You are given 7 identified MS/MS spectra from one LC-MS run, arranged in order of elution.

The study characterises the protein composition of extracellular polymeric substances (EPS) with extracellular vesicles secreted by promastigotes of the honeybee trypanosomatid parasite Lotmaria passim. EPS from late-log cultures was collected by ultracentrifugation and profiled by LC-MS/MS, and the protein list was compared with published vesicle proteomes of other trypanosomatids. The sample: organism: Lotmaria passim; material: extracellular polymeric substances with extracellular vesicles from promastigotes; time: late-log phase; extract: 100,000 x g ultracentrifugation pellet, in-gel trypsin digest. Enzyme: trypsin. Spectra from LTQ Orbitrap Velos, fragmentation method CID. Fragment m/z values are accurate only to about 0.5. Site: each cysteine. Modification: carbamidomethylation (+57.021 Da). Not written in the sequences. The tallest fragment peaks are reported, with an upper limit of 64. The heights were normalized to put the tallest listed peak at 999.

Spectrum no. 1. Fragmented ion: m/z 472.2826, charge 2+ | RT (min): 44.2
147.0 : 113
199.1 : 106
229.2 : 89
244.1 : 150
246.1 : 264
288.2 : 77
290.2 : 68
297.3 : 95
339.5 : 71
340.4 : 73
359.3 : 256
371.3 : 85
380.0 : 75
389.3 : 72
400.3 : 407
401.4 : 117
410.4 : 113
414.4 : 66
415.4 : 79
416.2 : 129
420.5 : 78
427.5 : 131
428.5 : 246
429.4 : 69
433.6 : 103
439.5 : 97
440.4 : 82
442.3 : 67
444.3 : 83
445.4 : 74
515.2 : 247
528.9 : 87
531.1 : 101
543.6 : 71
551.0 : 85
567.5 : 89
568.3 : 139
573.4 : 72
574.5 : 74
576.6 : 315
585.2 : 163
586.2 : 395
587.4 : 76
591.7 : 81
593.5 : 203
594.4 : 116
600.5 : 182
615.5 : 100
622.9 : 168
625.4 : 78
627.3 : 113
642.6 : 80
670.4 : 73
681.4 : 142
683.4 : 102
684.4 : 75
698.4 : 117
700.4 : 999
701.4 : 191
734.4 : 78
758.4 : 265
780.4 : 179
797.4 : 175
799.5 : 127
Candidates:
1. SGVNNILVK (highly likely)
2. KDINNIVK (less likely)
Different peptides fit this precursor.
Calculated mass: 942.5498 Da | Mass error: +0.9 ppm | Backbone bonds with an ion: 5 of 8
Annotated peaks for the leading candidate: 147.0 (y1 +K); 246.1 (y2 +V); 359.3 (y3 +L); 700.4 (y6 +NNI); 799.5 (y7 +V); 400.3 (y7^2); 244.1 (b3 +SGV); 698.4 (b7); 797.4 (b8 +V); 683.4 (y6-NH3); 568.3 (b6-NH3); 681.4 (b7-NH3); 780.4 (b8-NH3); 444.3 (a5); 670.4 (a7); 701.4 (y6 13C)

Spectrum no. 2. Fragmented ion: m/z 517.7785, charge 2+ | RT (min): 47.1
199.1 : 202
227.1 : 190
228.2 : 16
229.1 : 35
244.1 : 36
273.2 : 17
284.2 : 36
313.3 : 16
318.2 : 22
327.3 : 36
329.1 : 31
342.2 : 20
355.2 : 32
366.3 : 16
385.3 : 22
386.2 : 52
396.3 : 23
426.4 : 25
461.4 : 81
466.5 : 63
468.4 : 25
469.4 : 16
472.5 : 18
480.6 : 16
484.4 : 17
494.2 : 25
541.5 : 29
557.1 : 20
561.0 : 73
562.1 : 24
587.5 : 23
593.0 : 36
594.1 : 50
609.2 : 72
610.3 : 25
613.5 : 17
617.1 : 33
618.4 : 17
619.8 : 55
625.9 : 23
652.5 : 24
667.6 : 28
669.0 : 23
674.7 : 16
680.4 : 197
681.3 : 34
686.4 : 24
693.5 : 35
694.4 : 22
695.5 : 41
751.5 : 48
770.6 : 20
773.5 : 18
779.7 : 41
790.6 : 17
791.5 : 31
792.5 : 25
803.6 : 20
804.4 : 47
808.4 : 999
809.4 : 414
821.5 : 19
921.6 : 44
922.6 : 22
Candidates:
1. LLGAADSYPK (almost certain)
Calculated mass: 1033.5444 Da | Mass error: -1.9 ppm | Backbone bonds with an ion: 7 of 9
Annotated peaks: 244.1 (y2 +PK); 494.2 (y4 +SY); 609.2 (y5 +D); 680.4 (y6 +A); 808.4 (y8 +GA); 461.4 (y9^2 +L); 227.1 (b2 +LL); 284.2 (b3 +G); 355.2 (b4 +A); 426.4 (b5 +A); 791.5 (b8 +DSY); 199.1 (a2); 327.3 (a4); 681.3 (y6 13C); 809.4 (y8 13C)

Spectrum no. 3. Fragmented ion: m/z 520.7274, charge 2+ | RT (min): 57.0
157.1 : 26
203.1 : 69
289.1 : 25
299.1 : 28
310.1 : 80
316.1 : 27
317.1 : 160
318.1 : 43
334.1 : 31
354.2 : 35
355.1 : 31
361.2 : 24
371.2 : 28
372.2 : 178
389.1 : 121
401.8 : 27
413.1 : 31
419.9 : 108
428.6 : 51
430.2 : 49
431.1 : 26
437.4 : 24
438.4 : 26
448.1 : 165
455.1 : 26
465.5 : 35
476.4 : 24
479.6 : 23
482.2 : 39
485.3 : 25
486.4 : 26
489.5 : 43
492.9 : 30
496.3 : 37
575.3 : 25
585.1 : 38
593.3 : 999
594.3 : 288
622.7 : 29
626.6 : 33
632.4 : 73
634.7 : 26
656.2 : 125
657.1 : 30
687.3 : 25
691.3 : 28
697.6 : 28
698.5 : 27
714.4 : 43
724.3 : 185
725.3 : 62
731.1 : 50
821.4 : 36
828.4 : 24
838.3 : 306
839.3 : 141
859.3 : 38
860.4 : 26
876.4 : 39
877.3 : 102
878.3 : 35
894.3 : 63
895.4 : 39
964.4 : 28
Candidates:
1. SDNMPWYK (almost certain)
Calculated mass: 1039.4433 Da | Mass error: -2.9 ppm | Backbone bonds with an ion: 6 of 7
Annotated peaks: 310.1 (y2 +YK); 496.3 (y3 +W); 593.3 (y4 +P); 724.3 (y5 +M); 838.3 (y6 +N); 419.9 (y6^2); 203.1 (b2 +SD); 317.1 (b3 +N); 448.1 (b4 +M); 894.3 (b7 +PWY); 821.4 (y6-NH3); 299.1 (b3-H2O); 877.3 (b7-NH3); 289.1 (a3); 594.3 (y4 13C); 725.3 (y5 13C); 839.3 (y6 13C); 878.3 (b7-NH3 13C); 895.4 (b7 13C)

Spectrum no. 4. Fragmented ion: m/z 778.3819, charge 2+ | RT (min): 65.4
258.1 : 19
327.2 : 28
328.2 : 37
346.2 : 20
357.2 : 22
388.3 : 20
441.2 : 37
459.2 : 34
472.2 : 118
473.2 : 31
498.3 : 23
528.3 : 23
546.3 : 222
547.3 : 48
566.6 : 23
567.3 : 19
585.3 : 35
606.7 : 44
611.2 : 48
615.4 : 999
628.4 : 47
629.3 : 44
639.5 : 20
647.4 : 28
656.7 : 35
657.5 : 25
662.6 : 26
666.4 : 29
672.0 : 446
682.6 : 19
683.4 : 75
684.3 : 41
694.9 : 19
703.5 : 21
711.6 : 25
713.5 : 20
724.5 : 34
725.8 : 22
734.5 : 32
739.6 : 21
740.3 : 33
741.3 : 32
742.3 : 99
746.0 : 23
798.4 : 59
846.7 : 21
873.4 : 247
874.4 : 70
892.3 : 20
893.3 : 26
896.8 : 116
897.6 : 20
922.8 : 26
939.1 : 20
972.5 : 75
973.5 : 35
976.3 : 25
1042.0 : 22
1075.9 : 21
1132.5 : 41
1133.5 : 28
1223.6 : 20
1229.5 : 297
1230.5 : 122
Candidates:
1. VNLPCVDPDGTVNR (almost certain)
Calculated mass: 1554.7460 Da | Mass error: +2.1 ppm | Backbone bonds with an ion: 7 of 13
Annotated peaks: 546.3 (y5); 873.4 (y8 +DPD); 972.5 (y9 +V); 1132.5 (y10 +C); 1229.5 (y11 +P); 615.4 (y11^2); 672.0 (y12^2 +L); 327.2 (b3 +VNL); 683.4 (b6 +PCV); 798.4 (b7 +D); 472.2 (y4-NH3); 528.3 (y5-H2O); 740.3 (y7-H2O); 666.4 (b6-NH3); 473.2 (y4-NH3 13C); 547.3 (y5 13C); 684.3 (b6 13C); 874.4 (y8 13C); 973.5 (y9 13C); 1133.5 (y10 13C); 1230.5 (y11 13C)

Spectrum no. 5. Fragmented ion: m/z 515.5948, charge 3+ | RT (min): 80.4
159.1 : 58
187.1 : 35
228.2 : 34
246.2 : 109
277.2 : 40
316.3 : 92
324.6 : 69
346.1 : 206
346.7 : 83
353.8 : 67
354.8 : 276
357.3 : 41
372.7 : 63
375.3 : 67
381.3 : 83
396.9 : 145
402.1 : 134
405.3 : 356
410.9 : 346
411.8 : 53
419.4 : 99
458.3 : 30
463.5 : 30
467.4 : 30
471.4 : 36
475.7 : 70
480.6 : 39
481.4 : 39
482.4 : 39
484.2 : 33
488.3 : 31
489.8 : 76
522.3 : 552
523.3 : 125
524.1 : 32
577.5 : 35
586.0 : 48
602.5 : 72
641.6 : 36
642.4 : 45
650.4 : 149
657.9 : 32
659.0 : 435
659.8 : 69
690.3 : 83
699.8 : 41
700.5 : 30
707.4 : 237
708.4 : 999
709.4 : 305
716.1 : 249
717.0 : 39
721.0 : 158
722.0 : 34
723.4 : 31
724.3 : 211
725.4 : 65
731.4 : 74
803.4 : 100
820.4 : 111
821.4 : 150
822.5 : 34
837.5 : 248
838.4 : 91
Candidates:
1. NNLHGGMLWFEVK (almost certain)
Calculated mass: 1543.7606 Da | Mass error: +1.3 ppm | Backbone bonds with an ion: 8 of 12
Annotated peaks: 246.2 (y2 +VK); 375.3 (y3 +E); 522.3 (y4 +F); 708.4 (y5 +W); 354.8 (y5^2); 821.4 (y6 +L); 602.5 (y10^2); 659.0 (y11^2 +L); 716.1 (y12^2 +N); 724.3 (b7); 837.5 (b8 +L); 419.4 (b8^2); 586.0 (b10^2 +WF); 228.2 (y2-H2O); 690.3 (y5-H2O); 803.4 (y6-H2O); 159.1 (immonium W); 523.3 (y4 13C); 709.4 (y5 13C); 725.4 (b7 13C); 822.5 (y6 13C); 838.4 (b8 13C)

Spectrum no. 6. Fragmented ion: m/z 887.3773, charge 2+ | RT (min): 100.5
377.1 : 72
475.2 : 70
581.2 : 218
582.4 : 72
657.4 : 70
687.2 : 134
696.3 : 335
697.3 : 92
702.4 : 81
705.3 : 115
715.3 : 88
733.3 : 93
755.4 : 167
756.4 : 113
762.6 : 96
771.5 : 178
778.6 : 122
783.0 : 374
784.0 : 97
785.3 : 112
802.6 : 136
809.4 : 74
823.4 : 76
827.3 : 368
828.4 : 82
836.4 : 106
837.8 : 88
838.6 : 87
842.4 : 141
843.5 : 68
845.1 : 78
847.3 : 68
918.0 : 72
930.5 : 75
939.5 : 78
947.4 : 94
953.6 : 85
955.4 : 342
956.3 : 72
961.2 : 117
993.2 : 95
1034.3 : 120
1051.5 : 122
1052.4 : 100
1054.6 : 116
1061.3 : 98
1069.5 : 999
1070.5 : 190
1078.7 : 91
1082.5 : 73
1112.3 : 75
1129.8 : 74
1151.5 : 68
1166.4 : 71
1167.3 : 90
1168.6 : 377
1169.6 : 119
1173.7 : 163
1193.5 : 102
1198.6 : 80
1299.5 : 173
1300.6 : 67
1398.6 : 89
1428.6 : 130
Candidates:
1. TMLEMVNQMDGFDSR (almost certain)
Calculated mass: 1772.7532 Da | Mass error: -7.4 ppm | Backbone bonds with an ion: 10 of 14
Annotated peaks: 377.1 (y3 +DSR); 581.2 (y5 +GF); 696.3 (y6 +D); 827.3 (y7 +M); 955.4 (y8 +Q); 1069.5 (y9 +N); 1168.6 (y10 +V); 1299.5 (y11 +M); 1428.6 (y12 +E); 715.3 (y12^2); 771.5 (y13^2 +L); 475.2 (b4); 705.3 (b6 +MV); 947.4 (b8 +NQ); 1193.5 (b10 +MD); 809.4 (y7-H2O); 1151.5 (y10-NH3); 687.2 (b6-H2O); 930.5 (b8-NH3); 582.4 (y5 13C); 697.3 (y6 13C); 828.4 (y7 13C); 956.3 (y8 13C); 1070.5 (y9 13C); 1169.6 (y10 13C); 1300.6 (y11 13C)

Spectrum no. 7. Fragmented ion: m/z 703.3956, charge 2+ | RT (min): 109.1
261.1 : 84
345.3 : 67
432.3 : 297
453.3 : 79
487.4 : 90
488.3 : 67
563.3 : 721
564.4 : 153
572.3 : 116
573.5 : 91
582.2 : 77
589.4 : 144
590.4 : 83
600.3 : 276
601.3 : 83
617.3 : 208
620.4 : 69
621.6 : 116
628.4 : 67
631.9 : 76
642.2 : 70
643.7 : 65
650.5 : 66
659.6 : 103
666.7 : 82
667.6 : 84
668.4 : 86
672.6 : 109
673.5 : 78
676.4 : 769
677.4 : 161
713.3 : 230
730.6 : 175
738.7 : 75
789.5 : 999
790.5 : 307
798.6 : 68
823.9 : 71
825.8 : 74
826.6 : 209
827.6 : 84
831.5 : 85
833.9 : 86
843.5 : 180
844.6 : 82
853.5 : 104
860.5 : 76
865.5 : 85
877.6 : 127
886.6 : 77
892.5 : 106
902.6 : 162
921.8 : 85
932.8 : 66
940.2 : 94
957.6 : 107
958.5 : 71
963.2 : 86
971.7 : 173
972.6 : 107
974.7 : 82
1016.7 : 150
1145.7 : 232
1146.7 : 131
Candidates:
1. FLENLLIMSAVR (almost certain)
Calculated mass: 1404.7799 Da | Mass error: -2.3 ppm | Backbone bonds with an ion: 8 of 11
Annotated peaks: 345.3 (y3 +AVR); 432.3 (y4 +S); 563.3 (y5 +M); 676.4 (y6 +I); 789.5 (y7 +L); 902.6 (y8 +L); 1016.7 (y9 +N); 1145.7 (y10 +E); 261.1 (b2 +FL); 617.3 (b5 +ENL); 843.5 (b7 +LI); 974.7 (b8 +M); 600.3 (b5-NH3); 713.3 (b6-NH3); 957.6 (b8-NH3); 589.4 (a5); 564.4 (y5 13C); 601.3 (b5-NH3 13C); 677.4 (y6 13C); 790.5 (y7 13C); 844.6 (b7 13C); 958.5 (b8-NH3 13C); 1146.7 (y10 13C)